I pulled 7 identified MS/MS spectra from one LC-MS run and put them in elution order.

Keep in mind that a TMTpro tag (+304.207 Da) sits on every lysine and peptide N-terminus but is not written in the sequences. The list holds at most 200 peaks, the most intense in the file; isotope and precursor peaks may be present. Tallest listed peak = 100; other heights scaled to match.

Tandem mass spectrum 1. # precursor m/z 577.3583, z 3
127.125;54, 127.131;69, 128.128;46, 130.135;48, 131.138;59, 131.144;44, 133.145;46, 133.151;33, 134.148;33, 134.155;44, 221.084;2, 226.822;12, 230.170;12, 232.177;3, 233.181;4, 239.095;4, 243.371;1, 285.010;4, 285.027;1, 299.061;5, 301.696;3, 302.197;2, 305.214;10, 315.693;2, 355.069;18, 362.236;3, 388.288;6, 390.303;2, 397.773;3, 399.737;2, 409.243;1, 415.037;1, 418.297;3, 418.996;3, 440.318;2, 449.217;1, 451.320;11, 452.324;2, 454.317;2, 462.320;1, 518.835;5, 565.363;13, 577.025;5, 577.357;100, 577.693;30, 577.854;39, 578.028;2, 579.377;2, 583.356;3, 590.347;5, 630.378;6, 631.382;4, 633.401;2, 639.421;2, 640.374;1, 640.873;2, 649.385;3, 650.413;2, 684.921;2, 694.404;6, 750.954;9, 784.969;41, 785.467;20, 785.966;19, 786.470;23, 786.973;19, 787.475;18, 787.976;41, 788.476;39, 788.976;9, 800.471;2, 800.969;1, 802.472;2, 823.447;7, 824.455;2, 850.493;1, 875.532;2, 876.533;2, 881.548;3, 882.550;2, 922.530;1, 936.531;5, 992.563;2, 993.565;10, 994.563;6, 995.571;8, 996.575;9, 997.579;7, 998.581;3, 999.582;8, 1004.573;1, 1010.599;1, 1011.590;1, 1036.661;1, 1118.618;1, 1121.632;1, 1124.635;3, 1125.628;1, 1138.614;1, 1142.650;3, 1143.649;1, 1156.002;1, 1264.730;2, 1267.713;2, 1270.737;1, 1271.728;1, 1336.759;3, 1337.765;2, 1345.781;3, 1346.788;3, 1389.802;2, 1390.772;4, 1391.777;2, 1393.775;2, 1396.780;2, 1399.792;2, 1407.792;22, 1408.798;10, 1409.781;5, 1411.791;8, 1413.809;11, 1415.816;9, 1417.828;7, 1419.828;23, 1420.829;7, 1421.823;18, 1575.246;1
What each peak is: {"451.320": "y(1) +K", "565.363": "y(2) +N", "694.404": "y(3) +E", "823.447": "y(4) +E", "936.531": "y(5) +I", "684.921": "y(6)++ +K", "362.236": "b(1) +G", "397.773": "b(2)++ +K", "454.317": "b(3)++ +I", "1036.661": "b(4) +E", "518.835": "b(4)++", "583.356": "b(5)++ +E", "640.374": "b(6)++ +N", "577.357": "precursor+++", "305.214": "intact tag", "127.125": "tag reporter", "127.131": "tag reporter", "128.128": "tag reporter", "130.135": "tag reporter", "131.138": "tag reporter", "131.144": "tag reporter", "133.145": "tag reporter", "133.151": "tag reporter", "134.148": "tag reporter", "134.155": "tag reporter", "452.324": "y(1) 13C", "577.693": "precursor+++ 13C", "578.028": "precursor+++ 13C2", "824.455": "y(4) 13C"}
Peptide matches:
1) GKIEENK: 90%
Share of listed intensity explained: 52%

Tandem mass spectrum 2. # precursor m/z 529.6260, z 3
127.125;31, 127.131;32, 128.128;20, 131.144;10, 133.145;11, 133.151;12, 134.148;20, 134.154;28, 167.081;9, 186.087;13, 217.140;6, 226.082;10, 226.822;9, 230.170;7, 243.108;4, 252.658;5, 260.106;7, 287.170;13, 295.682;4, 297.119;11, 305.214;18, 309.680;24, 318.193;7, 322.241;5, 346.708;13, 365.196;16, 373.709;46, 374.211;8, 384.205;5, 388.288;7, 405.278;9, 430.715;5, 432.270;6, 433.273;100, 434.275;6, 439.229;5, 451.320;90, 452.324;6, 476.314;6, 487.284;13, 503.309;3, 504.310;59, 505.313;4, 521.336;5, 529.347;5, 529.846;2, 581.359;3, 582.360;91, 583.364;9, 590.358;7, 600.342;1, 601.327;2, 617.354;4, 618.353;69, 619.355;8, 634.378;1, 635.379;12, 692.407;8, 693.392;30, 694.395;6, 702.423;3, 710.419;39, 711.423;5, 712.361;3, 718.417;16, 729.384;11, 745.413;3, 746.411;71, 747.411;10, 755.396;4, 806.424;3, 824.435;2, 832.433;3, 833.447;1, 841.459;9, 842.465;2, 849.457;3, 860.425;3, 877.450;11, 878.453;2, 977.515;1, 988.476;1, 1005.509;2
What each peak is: {"451.320": "y(1) +K", "582.360": "y(2) +M", "710.419": "y(3) +Q", "841.459": "y(4) +M", "433.273": "b(1) +Q", "504.310": "b(2) +A", "618.353": "b(3) +N", "746.411": "b(4) +Q", "877.450": "b(5) +M", "1005.509": "b(6) +Q", "692.407": "y(3)-H2O", "693.392": "y(3)-NH3", "824.435": "y(4)-NH3", "487.284": "b(2)-NH3", "600.342": "b(3)-H2O", "601.327": "b(3)-NH3", "729.384": "b(4)-NH3", "860.425": "b(5)-NH3", "988.476": "b(6)-NH3", "405.278": "a(1)", "476.314": "a(2)", "590.358": "a(3)", "718.417": "a(4)", "849.457": "a(5)", "977.515": "a(6)", "186.087": "AN internal", "243.108": "NQ internal", "260.106": "QM internal", "305.214": "intact tag", "127.125": "tag reporter", "127.131": "tag reporter", "128.128": "tag reporter", "131.144": "tag reporter", "133.145": "tag reporter", "133.151": "tag reporter", "134.148": "tag reporter", "134.154": "tag reporter", "434.275": "b(1) 13C", "452.324": "y(1) 13C", "505.313": "b(2) 13C", "583.364": "y(2) 13C", "619.355": "b(3) 13C", "694.395": "y(3)-NH3 13C", "711.423": "y(3) 13C", "747.411": "b(4) 13C", "842.465": "y(4) 13C", "878.453": "b(5) 13C"}
Peptide matches:
1) QANQMQMK: 99%
Share of listed intensity explained: 77%

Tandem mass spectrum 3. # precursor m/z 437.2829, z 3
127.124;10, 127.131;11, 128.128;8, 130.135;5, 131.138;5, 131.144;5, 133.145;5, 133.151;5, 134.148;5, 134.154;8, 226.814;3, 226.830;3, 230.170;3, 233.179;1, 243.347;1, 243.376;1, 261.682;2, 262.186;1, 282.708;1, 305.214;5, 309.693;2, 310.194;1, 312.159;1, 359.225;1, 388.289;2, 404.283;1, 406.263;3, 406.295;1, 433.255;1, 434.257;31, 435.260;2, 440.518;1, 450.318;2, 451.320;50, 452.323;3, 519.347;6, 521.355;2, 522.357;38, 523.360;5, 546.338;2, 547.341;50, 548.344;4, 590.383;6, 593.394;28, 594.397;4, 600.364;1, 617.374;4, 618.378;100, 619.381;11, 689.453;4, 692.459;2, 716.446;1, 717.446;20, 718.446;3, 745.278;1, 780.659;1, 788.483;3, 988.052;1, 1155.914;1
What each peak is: {"451.320": "y(1) +K", "522.357": "y(2) +A", "261.682": "y(2)++", "593.394": "y(3) +A", "692.459": "y(4) +V", "434.257": "b(1) +E", "547.341": "b(2) +I", "618.378": "b(3) +A", "717.446": "b(4) +V", "788.483": "b(5) +A", "600.364": "b(3)-H2O", "406.263": "a(1)", "519.347": "a(2)", "590.383": "a(3)", "689.453": "a(4)", "305.214": "intact tag", "127.124": "tag reporter", "127.131": "tag reporter", "128.128": "tag reporter", "130.135": "tag reporter", "131.138": "tag reporter", "131.144": "tag reporter", "133.145": "tag reporter", "133.151": "tag reporter", "134.148": "tag reporter", "134.154": "tag reporter", "262.186": "y(2)++ 13C", "435.260": "b(1) 13C", "452.323": "y(1) 13C", "523.360": "y(2) 13C", "548.344": "b(2) 13C", "594.397": "y(3) 13C", "619.381": "b(3) 13C", "718.446": "b(4) 13C"}
Peptide matches:
1) EIAVAAK: 99%
Share of listed intensity explained: 93%

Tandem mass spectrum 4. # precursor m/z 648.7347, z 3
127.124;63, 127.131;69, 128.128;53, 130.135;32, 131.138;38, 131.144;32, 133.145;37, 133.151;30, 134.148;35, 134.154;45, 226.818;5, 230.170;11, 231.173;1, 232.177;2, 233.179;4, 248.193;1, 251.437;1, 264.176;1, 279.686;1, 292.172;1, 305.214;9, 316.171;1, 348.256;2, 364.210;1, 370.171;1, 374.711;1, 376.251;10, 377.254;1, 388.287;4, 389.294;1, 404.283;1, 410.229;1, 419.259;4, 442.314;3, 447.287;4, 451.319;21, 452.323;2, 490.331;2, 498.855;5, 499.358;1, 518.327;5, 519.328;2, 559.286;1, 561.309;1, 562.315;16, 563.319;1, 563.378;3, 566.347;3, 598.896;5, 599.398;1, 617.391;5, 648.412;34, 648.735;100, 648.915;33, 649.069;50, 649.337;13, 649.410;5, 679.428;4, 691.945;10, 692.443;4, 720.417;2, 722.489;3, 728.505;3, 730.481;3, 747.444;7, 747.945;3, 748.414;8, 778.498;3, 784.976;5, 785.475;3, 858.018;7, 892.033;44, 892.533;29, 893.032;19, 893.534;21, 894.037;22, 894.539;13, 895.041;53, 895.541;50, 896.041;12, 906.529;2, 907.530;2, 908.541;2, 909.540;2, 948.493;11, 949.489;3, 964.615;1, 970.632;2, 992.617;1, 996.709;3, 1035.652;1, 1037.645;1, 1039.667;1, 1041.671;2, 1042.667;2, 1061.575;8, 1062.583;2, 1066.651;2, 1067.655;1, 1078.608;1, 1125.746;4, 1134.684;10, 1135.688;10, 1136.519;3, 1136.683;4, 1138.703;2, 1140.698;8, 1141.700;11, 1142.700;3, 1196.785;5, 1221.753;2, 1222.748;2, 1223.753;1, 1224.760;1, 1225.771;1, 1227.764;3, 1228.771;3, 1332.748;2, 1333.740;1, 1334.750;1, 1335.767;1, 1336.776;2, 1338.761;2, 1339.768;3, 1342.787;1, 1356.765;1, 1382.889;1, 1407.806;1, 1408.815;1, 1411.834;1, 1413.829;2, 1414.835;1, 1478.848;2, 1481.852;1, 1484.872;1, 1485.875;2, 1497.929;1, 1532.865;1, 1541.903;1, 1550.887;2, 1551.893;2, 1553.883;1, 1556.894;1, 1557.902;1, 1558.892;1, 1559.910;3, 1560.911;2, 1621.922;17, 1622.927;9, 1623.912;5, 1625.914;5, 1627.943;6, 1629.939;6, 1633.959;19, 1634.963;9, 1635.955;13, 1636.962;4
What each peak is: {"451.319": "y(1) +K", "442.314": "y(2)++ +K", "996.709": "y(3) +I", "498.855": "y(3)++", "1125.746": "y(4) +E", "563.378": "y(4)++", "1196.785": "y(5) +A", "598.896": "y(5)++", "1382.889": "y(7) +SV", "691.945": "y(7)++", "784.976": "y(9)++ +AD", "376.251": "b(1) +A", "447.287": "b(2) +A", "562.315": "b(3) +D", "748.414": "b(5) +SV", "948.493": "b(7) +AE", "1061.575": "b(8) +I", "747.444": "b(9)++ +K", "348.256": "a(1)", "720.417": "a(5)", "648.735": "precursor+++", "305.214": "intact tag", "127.124": "tag reporter", "127.131": "tag reporter", "128.128": "tag reporter", "130.135": "tag reporter", "131.138": "tag reporter", "131.144": "tag reporter", "133.145": "tag reporter", "133.151": "tag reporter", "134.148": "tag reporter", "134.154": "tag reporter", "377.254": "b(1) 13C", "452.323": "y(1) 13C", "499.358": "y(3)++ 13C", "563.319": "b(3) 13C", "599.398": "y(5)++ 13C", "649.069": "precursor+++ 13C", "692.443": "y(7)++ 13C", "747.945": "b(9)++ 13C", "785.475": "y(9)++ 13C", "949.489": "b(7) 13C", "1062.583": "b(8) 13C"}
Peptide matches:
1) AADSVAEIKK: 99%
Share of listed intensity explained: 53%

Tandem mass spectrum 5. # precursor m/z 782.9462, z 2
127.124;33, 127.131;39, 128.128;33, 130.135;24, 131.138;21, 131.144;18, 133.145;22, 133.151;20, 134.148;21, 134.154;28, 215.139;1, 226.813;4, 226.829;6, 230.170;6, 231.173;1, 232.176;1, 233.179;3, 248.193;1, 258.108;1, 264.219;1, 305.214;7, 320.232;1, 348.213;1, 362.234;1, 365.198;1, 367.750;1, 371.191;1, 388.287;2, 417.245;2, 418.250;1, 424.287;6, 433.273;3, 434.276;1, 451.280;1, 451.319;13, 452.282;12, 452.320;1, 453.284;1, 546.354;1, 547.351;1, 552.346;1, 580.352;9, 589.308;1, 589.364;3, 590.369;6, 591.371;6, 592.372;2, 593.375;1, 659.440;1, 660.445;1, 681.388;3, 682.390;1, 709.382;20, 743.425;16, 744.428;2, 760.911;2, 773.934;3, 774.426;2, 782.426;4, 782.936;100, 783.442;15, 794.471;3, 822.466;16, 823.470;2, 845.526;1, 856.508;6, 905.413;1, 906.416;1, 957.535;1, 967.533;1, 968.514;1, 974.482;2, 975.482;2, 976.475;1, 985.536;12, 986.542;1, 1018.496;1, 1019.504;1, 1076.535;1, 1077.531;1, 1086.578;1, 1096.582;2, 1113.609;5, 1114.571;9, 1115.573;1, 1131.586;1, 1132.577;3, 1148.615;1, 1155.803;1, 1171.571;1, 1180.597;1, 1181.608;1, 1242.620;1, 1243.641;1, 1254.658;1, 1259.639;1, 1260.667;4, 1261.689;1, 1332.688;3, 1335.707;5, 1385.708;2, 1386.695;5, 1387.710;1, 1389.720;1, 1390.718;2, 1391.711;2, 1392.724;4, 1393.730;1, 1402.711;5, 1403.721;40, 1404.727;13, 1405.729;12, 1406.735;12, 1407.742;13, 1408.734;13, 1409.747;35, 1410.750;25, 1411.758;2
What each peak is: {"451.319": "y(1) +K", "743.425": "y(3) +YE", "856.508": "y(4) +I", "1113.609": "y(6) +QE", "452.282": "b(1) +F", "709.382": "b(3) +QE", "822.466": "b(4) +I", "985.536": "b(5) +Y", "1114.571": "b(6) +E", "424.287": "a(1)", "552.346": "a(2)", "681.388": "a(3)", "794.471": "a(4)", "957.535": "a(5)", "1086.578": "a(6)", "773.934": "precursor-H2O++", "774.426": "precursor-NH3++", "371.191": "QEI internal", "305.214": "intact tag", "127.124": "tag reporter", "127.131": "tag reporter", "128.128": "tag reporter", "130.135": "tag reporter", "131.138": "tag reporter", "131.144": "tag reporter", "133.145": "tag reporter", "133.151": "tag reporter", "134.148": "tag reporter", "134.154": "tag reporter", "452.320": "y(1) 13C", "453.284": "b(1) 13C", "682.390": "a(3) 13C", "744.428": "y(3) 13C", "823.470": "b(4) 13C", "986.542": "b(5) 13C", "1115.573": "b(6) 13C"}
Peptide matches:
1) FQEIYEK: 99%
Share of listed intensity explained: 49%

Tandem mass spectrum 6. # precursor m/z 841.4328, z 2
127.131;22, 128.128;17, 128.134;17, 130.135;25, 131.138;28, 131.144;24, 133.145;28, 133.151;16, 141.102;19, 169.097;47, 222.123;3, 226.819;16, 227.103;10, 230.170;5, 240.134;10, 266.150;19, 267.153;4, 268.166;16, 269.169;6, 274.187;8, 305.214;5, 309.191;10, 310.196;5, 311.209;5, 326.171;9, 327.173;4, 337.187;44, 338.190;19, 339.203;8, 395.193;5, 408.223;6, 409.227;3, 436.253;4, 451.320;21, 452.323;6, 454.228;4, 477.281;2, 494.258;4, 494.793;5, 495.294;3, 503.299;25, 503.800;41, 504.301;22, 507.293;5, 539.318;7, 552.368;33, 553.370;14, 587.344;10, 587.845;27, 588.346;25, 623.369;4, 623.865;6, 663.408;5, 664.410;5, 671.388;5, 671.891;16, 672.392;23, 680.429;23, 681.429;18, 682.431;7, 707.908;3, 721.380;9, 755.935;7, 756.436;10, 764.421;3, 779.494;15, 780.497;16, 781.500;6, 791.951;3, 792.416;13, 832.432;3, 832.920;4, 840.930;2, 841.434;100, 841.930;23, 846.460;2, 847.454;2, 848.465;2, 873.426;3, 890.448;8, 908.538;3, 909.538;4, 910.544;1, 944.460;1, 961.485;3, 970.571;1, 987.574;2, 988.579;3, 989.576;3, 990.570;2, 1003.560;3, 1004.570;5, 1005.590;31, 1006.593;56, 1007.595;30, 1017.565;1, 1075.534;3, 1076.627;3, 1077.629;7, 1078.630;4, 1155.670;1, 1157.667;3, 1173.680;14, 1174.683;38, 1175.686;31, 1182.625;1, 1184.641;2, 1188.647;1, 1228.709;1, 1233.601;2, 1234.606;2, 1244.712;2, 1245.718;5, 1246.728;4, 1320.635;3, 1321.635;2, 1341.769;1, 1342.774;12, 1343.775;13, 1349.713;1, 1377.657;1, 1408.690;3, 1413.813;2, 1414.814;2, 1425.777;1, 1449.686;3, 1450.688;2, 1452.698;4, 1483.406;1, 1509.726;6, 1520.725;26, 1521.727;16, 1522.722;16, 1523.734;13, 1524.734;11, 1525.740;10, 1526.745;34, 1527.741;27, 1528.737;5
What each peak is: {"274.187": "y(2) +VR", "890.448": "y(7)", "961.485": "y(8) +A", "1233.601": "y(11) +GTN", "1320.635": "y(12) +S", "721.380": "b(5)", "792.416": "b(6) +A", "1408.690": "b(11)", "873.426": "y(7)-NH3", "944.460": "y(8)-NH3", "764.421": "a(6)", "832.432": "precursor-H2O++", "832.920": "precursor-NH3++", "841.434": "precursor++", "305.214": "intact tag", "127.131": "tag reporter", "128.128": "tag reporter", "128.134": "tag reporter", "130.135": "tag reporter", "131.138": "tag reporter", "131.144": "tag reporter", "133.145": "tag reporter", "133.151": "tag reporter", "841.930": "precursor++ 13C", "1234.606": "y(11) 13C", "1321.635": "y(12) 13C"}
Peptide matches:
1) GSGTNAPWGFEVR: 90%
Share of listed intensity explained: 24%

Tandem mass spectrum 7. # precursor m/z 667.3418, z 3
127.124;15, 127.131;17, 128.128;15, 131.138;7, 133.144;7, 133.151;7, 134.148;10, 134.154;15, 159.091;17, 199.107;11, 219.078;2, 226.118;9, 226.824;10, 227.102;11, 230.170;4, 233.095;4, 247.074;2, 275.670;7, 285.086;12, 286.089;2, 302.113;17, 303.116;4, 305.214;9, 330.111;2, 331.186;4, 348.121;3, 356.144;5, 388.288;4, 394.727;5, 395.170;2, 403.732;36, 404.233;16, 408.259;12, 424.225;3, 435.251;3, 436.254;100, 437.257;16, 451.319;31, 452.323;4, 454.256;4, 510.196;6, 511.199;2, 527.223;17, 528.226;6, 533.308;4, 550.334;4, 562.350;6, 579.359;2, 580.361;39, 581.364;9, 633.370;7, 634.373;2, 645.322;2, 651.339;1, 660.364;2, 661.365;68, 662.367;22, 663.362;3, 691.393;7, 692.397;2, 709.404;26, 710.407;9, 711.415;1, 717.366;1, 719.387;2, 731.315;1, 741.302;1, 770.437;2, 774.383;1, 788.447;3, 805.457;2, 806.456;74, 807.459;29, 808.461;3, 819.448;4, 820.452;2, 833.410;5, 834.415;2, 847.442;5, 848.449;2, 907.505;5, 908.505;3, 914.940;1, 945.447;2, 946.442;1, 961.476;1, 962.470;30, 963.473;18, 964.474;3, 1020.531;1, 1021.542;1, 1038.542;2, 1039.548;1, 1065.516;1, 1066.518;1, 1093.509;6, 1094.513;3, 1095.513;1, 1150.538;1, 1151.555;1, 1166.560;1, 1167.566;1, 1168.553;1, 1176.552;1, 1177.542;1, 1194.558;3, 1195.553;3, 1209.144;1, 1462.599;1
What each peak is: {"451.319": "y(1) +K", "580.361": "y(2) +E", "709.404": "y(3) +E", "806.456": "y(4) +P", "403.732": "y(4)++", "907.505": "y(5) +T", "454.256": "y(5)++", "1038.542": "y(6) +M", "436.254": "b(1) +M", "533.308": "b(2) +P", "661.365": "b(3) +Q", "847.442": "b(4) +W", "962.470": "b(5) +D", "1093.509": "b(6) +M", "1194.558": "b(7) +T", "562.350": "y(2)-H2O", "691.393": "y(3)-H2O", "788.447": "y(4)-H2O", "394.727": "y(4)-H2O++", "1020.531": "y(6)-H2O", "945.447": "b(5)-NH3", "1176.552": "b(7)-H2O", "408.259": "a(1)", "633.370": "a(3)", "819.448": "a(4)", "1065.516": "a(6)", "1166.560": "a(7)", "199.107": "TP internal", "219.078": "DM-CO internal", "226.118": "PQ internal", "227.102": "PE internal", "233.095": "MT internal", "247.074": "DM internal", "302.113": "WD internal", "330.111": "DMT-H2O internal", "348.121": "DMT internal", "356.144": "PEE internal", "527.223": "PQWD internal", "159.091": "imm W", "305.214": "intact tag", "127.124": "tag reporter", "127.131": "tag reporter", "128.128": "tag reporter", "131.138": "tag reporter", "133.144": "tag reporter", "133.151": "tag reporter", "134.148": "tag reporter", "134.154": "tag reporter", "303.116": "WD internal 13C", "404.233": "y(4)++ 13C", "437.257": "b(1) 13C", "452.323": "y(1) 13C", "528.226": "PQWD internal 13C", "581.364": "y(2) 13C", "634.373": "a(3) 13C", "662.367": "b(3) 13C", "692.397": "y(3)-H2O 13C", "710.407": "y(3) 13C", "711.415": "y(3) 13C2", "807.459": "y(4) 13C", "808.461": "y(4) 13C2", "820.452": "a(4) 13C", "848.449": "b(4) 13C", "908.505": "y(5) 13C", "946.442": "b(5)-NH3 13C", "963.473": "b(5) 13C", "964.474": "b(5) 13C2", "1021.542": "y(6)-H2O 13C", "1039.548": "y(6) 13C", "1066.518": "a(6) 13C", "1094.513": "b(6) 13C", "1095.513": "b(6) 13C2", "1195.553": "b(7) 13C"}
Peptide matches:
1) MPQWDMTPEEK: 99%
Share of listed intensity explained: 90%

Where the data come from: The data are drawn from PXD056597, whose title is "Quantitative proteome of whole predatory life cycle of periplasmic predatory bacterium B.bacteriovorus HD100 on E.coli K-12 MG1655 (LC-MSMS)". Source organism: Bdellovibrio bacteriovorus HD100. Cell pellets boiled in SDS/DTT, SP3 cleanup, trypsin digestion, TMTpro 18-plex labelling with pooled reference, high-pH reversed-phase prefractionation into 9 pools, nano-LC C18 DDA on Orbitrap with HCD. The sample: strain: HD100 and K-12 MG1655; material: cell pellet; genotype: wild type; medium: Ca/HEPES buffer. The peptides come from proteins digested with trypsin. Instrument: Orbitrap Fusion Lumos.